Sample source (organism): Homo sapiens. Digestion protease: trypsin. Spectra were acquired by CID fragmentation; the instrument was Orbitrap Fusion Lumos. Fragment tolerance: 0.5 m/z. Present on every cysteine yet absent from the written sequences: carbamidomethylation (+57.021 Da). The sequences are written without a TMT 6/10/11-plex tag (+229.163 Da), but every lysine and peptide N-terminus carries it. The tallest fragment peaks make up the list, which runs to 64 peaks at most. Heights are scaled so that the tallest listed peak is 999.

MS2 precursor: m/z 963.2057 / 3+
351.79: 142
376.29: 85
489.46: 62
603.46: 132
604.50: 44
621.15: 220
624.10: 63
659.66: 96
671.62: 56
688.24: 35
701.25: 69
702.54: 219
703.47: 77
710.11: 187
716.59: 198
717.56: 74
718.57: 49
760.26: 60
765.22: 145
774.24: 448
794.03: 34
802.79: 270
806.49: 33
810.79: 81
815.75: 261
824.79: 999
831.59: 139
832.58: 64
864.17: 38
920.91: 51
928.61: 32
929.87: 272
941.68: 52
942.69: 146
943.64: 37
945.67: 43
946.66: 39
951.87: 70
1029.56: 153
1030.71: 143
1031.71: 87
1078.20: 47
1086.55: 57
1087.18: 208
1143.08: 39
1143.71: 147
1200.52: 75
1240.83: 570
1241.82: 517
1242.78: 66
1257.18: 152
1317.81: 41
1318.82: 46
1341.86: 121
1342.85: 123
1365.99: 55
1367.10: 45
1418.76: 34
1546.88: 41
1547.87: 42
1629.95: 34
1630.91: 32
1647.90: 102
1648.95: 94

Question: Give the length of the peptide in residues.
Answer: Length: 21 residues.

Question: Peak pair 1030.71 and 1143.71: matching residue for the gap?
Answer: The interval measures 113.00 and matches leucine or isoleucine (L/I), residue mass 113.08.

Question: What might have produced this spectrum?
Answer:
1) KDPESSGSATQTPLAQDINIK, probability 99%

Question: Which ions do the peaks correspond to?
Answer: {"824.79": "b12++", "1240.83": "y9", "1241.82": "y9 13C", "774.24": "b11++", "929.87": "b14++", "815.75": "b12-H2O++", "621.15": "y9++", "702.54": "b2", "716.59": "y4", "710.11": "b10++", "1143.71": "y8", "942.69": "y6-NH3", "765.22": "b11-H2O++", "1030.71": "y7", "351.79": "b2++", "831.59": "y5", "603.46": "y3", "1342.85": "y10 13C", "1341.86": "y10", "1647.90": "b12", "659.66": "b9++", "1648.95": "b12 13C", "1031.71": "y7 13C", "376.29": "y1", "703.47": "b2 13C", "717.56": "y4 13C", "832.58": "y5 13C", "624.10": "b8++", "489.46": "y2", "1086.55": "b17++", "671.62": "y10++", "941.68": "y6-H2O", "604.50": "y3 13C", "1547.87": "b11 13C", "1317.81": "b9", "1546.88": "b11", "1143.08": "b18++", "864.17": "b13-H2O++", "943.64": "y6-NH3 13C", "1418.76": "b10", "1629.95": "b12-H2O", "928.61": "b4"}

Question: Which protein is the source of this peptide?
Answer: Mastermind-like protein 1 (MAML1, Q92585), residues 279 to 299.

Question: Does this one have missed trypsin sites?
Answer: 1, namely after K1.

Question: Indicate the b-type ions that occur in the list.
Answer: b2, b4, b8, b9, b10, b11, b12, b14, b17 and b18.